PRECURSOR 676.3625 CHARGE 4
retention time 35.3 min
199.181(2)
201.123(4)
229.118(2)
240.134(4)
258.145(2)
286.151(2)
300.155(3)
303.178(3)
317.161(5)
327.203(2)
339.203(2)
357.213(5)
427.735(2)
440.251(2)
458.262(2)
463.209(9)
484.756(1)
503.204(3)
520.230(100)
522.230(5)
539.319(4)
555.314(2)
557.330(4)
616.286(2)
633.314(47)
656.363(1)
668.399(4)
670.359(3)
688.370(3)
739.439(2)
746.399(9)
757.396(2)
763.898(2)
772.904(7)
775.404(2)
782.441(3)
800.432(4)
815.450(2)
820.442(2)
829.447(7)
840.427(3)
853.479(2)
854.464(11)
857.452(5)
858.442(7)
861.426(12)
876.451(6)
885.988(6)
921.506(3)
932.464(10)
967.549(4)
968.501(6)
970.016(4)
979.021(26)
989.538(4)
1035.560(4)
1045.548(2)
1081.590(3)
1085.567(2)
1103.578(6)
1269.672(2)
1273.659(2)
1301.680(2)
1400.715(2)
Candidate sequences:
1. EKVTVMSTINPTKDLLADLIGC(+57.02)QR, probability 99%
Elemental formula: C115H200N32O38S2
Matched intensity: 87%
Protein match: Serine/threonine-protein kinase PRP4 homolog (PRP4K, Q13523)
Stretches of unproven order: E1-K2, P11-T12, Q23-R24
What each peak is: 201.123: int(VT) | 229.118: int(DL) | 240.134: b(2)-H2O | 258.145: b(2) | 286.151: y(2)-NH3 | 300.155: int(LAD) | 303.178: y(2) | 317.161: y(5)^2+ | 327.203: int(PTK) | 339.203: b(3)-H2O | 357.213: b(3) | 440.251: b(4)-H2O | 458.262: b(4) | 463.209: y(3) | 503.204: y(4)-NH3 | 520.230: y(4) | 539.319: b(5)-H2O | 555.314: int(PTKDL) | 557.330: b(5) | 616.286: y(5)-NH3 | 633.314: y(5) | 668.399: int(PTKDLL) | 670.359: b(6)-H2O | 688.370: b(6) | 746.399: y(6) | 757.396: b(7)-H2O | 763.898: b(14)-H2O^2+ | 772.904: b(14)^2+ | 775.404: b(7) | 800.432: y(14)^2+ | 820.442: b(15)-H2O^2+ | 829.447: b(15)^2+ | 857.452: y(15)^2+ | 858.442: b(8)-H2O | 861.426: y(7) | 876.451: b(8) | 885.988: b(16)^2+ | 921.506: b(17)^2+ | 932.464: y(8) | 970.016: b(18)-H2O^2+ | 979.021: b(18)^2+ | 989.538: b(9) | 1035.560: b(19)^2+ | 1045.548: y(9) | 1085.567: b(10)-H2O | 1103.578: b(10) | 1273.659: y(11) | 1301.680: b(12)

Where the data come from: The sample comes from Homo sapiens. Sample details: strain: HEK293T; material: cells; treatment: control immunoprecipitation. Enzymatic digestion was performed using trypsin. Precursors were fragmented using HCD.